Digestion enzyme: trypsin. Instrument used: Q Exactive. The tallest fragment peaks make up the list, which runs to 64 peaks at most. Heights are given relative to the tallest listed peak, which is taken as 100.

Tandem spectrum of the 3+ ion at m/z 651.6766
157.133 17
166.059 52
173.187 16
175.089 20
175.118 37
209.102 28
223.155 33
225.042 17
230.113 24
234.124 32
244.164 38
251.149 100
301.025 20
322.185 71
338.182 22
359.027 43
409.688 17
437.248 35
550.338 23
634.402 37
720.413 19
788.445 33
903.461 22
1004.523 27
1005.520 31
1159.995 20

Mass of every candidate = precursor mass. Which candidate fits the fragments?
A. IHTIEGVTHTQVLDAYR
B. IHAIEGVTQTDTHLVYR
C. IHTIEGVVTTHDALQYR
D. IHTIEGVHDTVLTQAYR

(B)
A count of matched b and y ions gives 3 for A, 10 for B, 3 for C and 3 for D.

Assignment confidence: high
Assignments:
* 175.118 = y1
* 209.102 = int HA
* 223.155 = a2
* 230.113 = int TQ
* 251.149 = b2
* 322.185 = b3
* 338.182 = y2
* 437.248 = y3
* 550.338 = y4
* 720.413 = b7
* 788.445 = y6
* 903.461 = y7
* 1004.523 = y8
* 1005.520 = y8 M+1